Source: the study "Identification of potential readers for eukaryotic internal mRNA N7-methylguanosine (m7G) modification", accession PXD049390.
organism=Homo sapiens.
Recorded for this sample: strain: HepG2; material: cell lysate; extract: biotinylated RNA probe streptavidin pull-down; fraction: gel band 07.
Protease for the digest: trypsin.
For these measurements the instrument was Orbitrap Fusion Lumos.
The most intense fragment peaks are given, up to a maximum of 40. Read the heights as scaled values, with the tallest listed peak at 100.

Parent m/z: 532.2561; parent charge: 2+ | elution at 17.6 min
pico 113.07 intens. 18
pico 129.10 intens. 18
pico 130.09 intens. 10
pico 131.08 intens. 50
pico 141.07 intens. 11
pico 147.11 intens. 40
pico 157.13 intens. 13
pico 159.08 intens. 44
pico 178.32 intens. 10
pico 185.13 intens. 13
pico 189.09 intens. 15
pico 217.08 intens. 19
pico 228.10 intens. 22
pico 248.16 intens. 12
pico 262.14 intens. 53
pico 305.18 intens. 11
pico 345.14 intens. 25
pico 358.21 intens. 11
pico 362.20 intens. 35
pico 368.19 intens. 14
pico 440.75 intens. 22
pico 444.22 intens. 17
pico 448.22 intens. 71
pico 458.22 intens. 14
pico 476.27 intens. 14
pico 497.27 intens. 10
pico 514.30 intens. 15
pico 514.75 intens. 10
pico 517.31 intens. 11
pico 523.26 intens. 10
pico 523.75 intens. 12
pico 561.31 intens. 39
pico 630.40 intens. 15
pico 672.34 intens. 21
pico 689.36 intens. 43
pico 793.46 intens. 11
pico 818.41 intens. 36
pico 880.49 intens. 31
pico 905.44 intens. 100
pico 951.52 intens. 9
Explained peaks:
y1-H2O 129.10
y1-NH3 130.09
a2 131.08
b2-H2O 141.07
y1 147.11
b2 159.08
internal-TS 189.09
internal-SE 217.08
b3-H2O 228.10
y2 262.14
internal-SEQ 345.14
y7-H2O^2 444.22
y3 448.22
internal-SEQI 458.22
parent-H2O^2 523.26
y4 561.31
y5-NH3 672.34
y5 689.36
y6 818.41
y7 905.44
Putative IDs:
1) GTSEQIWDK [99%]
Modified residues: none
Molecular formula: C46H70N12O17
Theoretical neutral mass: 1062.4982 Da
Precursor mass error: -0.5 ppm
Intensity explained: 69%
Cleavages seen: 7 of 8
Protein: Dehydrogenase/reductase SDR family member 2, mitochondrial (DHRS2, Q13268)
Position in protein: 132-140
Taxon: Homo sapiens
Measured neutral mass: 1062.498 Da
Cleavage: one end was not made by the enzyme